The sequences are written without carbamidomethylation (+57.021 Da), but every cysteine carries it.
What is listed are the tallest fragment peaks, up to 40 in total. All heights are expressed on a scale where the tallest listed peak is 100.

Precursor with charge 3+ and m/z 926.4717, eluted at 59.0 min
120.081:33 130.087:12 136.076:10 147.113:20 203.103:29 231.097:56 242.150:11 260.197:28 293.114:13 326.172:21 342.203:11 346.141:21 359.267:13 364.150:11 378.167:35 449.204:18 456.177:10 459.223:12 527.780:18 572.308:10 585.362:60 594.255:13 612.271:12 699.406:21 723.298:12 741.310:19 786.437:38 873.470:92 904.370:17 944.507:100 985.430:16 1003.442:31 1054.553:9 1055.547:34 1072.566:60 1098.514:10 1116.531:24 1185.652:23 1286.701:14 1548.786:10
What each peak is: 147.11 -> y1; 260.20 -> y2; 359.27 -> y3; 585.36 -> y5; 699.41 -> y6; 786.44 -> y7; 873.47 -> y8; 944.51 -> y9; 1072.57 -> y10; 1185.65 -> y11; 1286.70 -> y12; 1548.79 -> y14; 231.10 -> b2; 378.17 -> b3; 449.20 -> b4; 612.27 -> b5; 741.31 -> b6; 904.37 -> b7; 1003.44 -> b8; 1116.53 -> b9; 130.09 -> y1-NH3; 1054.55 -> y10-H2O; 1055.55 -> y10-NH3; 527.78 -> y10-H2O^2; 594.26 -> b5-H2O; 723.30 -> b6-H2O; 985.43 -> b8-H2O; 1098.51 -> b9-H2O; 203.10 -> a2; 242.15 -> internal LQ; 293.11 -> internal YE; 326.17 -> internal PEV; 342.20 -> internal LLD; 346.14 -> internal AYE-H2O; 364.15 -> internal AYE; 456.18 -> internal YEY; 120.08 -> imm F; 136.08 -> imm Y
Candidate sequences:
#1 TEFAYEYVLLDFTLQASSNPEVIK, 0.99
Formula: C129H193N27O41 | Precursor mass error: +3.1 ppm | Precursor neutral mass: 2776.393 Da

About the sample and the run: The sample was prepared from Homo sapiens. Enzymatic digestion was performed using trypsin. Fragmented using HCD.